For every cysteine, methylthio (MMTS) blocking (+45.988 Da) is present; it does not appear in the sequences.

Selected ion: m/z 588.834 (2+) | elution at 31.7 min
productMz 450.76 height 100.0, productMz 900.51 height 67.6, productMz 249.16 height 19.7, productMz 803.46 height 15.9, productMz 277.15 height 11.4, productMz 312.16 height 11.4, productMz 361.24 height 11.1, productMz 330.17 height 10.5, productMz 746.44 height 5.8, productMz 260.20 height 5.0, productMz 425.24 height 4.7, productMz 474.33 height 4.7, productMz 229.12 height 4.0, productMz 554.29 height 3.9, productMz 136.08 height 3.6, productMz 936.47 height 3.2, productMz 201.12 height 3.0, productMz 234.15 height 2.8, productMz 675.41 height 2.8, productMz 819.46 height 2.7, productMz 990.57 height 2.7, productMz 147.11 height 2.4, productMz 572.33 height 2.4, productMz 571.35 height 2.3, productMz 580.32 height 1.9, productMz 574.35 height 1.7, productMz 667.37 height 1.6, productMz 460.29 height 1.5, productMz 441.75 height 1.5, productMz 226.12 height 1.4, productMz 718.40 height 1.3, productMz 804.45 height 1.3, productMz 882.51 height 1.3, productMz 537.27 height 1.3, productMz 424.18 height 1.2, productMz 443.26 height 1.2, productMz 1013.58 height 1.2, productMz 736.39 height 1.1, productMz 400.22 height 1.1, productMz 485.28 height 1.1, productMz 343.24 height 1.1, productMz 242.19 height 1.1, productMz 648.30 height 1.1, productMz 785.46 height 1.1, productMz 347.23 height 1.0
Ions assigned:
  147.11 y1+
  234.15 y2+
  347.23 y3+
  574.35 y5+
  675.41 y6+
  746.44 y7+
  803.46 y8+
  900.51 y9+
  450.76 y9++
  1013.58 y10+
  277.15 b2+
  785.46 y8-H2O+
  882.51 y9-H2O+
  441.75 y9-H2O++
  249.16 a2+
  580.32 precursor-NH3++
  201.12 int LS
  226.12 int PGA
  400.22 int ATNL
  554.29 int PGATNL
  136.08 Imm-Y
  804.45 y8+ M+1
Leading candidate: YLPGATNLLSK
Probability correct: 99%
Molecular formula: C54H89N13O16
Cleavages seen: 9 of 10
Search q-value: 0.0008
From protein: Tryparedoxin (O77404)
Residues: 7-17
Taxon: Trypanosoma brucei
Residues the ladder does not order: N7-L8

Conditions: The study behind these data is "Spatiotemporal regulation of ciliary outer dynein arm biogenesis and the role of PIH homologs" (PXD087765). The specimen is from Trypanosoma brucei. The sample: genotype: PIH1D1 RNAi knockdown. Enzymatic digestion was performed using trypsin. Instrument used: TripleTOF 5600.